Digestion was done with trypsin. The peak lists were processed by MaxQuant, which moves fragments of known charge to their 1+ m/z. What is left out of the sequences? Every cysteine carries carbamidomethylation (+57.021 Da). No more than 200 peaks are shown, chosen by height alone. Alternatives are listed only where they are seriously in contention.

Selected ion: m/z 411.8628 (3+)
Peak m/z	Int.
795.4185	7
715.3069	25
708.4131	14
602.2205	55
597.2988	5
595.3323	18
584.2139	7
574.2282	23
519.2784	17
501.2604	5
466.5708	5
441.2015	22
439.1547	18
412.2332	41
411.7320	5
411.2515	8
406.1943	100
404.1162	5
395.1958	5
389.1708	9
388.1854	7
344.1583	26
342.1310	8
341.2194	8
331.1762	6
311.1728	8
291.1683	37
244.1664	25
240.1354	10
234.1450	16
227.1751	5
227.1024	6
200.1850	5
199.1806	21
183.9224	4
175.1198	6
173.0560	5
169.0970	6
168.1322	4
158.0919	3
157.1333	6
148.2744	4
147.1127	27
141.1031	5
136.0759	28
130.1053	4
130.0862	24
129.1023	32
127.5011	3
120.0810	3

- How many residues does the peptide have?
  11 residues in total.

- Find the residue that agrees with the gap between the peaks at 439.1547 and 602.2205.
  A gap of 163.0658 fits tyrosine (Y), residue mass 163.0633.

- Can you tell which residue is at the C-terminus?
  The residue is lysine (K).

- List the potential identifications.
  DGEHYIIN[Deamidated]GSK, 99%

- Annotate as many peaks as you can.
    129.10 y1-H2O
  130.09 y1-NH3
  130.11 y1-H2O M+1
  136.08 Imm-Y
  147.11 y1
  173.06 b2
  199.18 internal II-CO
  200.19 internal II-CO M+1
  227.18 internal II
  234.15 y2
  291.17 y3
  388.19 y4-H2O
  389.17 y4-NH3
  406.19 y4
  439.15 b4
  519.28 y5
  574.23 a5
  584.21 b5-H2O
  602.22 b5
  715.31 b6
  795.42 y7

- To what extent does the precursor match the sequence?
  Since the calculated m/z is 411.8631, the error works out to -0.6 ppm.

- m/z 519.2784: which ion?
  Ion y5 is the peak at m/z 519.2784: the last 5 residues (INGSK), charge 1+.